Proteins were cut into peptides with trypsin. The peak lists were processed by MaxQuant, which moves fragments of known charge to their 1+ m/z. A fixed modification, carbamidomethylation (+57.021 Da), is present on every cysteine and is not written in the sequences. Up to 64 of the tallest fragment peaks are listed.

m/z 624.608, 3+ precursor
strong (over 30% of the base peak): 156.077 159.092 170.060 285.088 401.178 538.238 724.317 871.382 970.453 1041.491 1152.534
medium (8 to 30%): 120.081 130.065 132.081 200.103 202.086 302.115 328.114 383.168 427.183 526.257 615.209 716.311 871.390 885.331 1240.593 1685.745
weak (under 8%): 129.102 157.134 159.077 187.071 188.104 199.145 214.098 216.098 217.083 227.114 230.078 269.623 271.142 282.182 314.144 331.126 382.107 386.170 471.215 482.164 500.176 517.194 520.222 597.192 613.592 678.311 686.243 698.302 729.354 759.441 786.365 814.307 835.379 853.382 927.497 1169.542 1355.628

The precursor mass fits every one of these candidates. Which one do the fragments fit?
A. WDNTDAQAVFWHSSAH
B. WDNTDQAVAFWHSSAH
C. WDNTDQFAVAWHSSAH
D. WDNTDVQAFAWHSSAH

A, which is WDNTDAQAVFWHSSAH. The b and y ion matches total 17 for A, 15 for B, 13 for C and 13 for D.

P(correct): 0.99
Marked peaks: Imm-F 120.08 | y1 156.08 | internal SA 159.08 | Imm-W 159.09 | internal DA 187.07 | internal NT-CO 188.10 | internal AQ 200.10 | internal NT 216.10 | internal TD 217.08 | y2 227.11 | internal DN 230.08 | y5²⁺ 269.62 | internal AQA 271.14 | b2 302.12 | y3 314.14 | internal DNT 331.13 | y4-H2O 383.17 | internal DAQA 386.17 | y4 401.18 | y7-H2O²⁺ 427.18 | internal FWH 471.22 | b4-NH3 500.18 | b4 517.19 | y5-H2O 520.22 | y5 538.24 | b5-NH3 615.21 | y12²⁺ 678.31 | b6-NH3 686.24 | y6 724.32 | b7-NH3 814.31 | y7-H2O 853.38 | y7 871.38 | b8-NH3 885.33 | y8 970.45 | y9 1041.49 | y10-NH3 1152.53 | y10 1169.54 | y11 1240.59 | y12 1355.63 | y15 1685.75